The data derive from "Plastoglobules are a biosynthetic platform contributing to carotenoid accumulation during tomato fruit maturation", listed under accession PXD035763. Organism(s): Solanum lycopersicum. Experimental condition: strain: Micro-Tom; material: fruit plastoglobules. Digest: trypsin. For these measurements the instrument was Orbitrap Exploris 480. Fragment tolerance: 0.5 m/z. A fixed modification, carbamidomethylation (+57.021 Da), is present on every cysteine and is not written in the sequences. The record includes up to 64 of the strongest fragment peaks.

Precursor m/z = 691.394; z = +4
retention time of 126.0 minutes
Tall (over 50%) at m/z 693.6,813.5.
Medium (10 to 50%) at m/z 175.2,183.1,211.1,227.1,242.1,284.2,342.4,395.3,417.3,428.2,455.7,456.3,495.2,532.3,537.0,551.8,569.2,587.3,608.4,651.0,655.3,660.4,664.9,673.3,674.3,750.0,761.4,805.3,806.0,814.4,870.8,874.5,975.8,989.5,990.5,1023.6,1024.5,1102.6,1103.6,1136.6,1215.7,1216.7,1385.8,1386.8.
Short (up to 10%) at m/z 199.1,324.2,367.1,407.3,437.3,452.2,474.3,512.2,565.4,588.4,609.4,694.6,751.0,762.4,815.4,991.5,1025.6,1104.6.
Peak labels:
ion	m/z
y1	175.2
b7++	407.3
y3	417.3
b8++	455.7
b4	474.3
b9++	512.2
y4	532.3
b5-H2O or b10++	569.2
b5	587.3
b5 iso1	588.4
y10++	608.4
y17+++	651.0
y5	660.4
y11++	664.9
y12++	693.6
y13++	750.0
y6	761.4
y6 iso1	762.4
b7	813.5
b7 iso1	814.4
y15++	870.8
y7	874.5
y17++	975.8
y8	989.5
y8 iso1	990.5
b9	1023.6
b9 iso1	1024.5
y9	1102.6
y9 iso1	1103.6
b10	1136.6
y10	1215.7
y10 iso1	1216.7
y12	1385.8
y12 iso1	1386.8
Likeliest peptide: KTEDIPEPLIQLGLLLDLTKDIER
Estimated probability: 99%
Modifications: none | From protein: Bet v I/Major latex protein domain-containing protein (LOC101264312, A0A3Q7FZ65) | Residues: 119-142 | Taxon: Solanum lycopersicum | Neutral mass: 2761.547 Da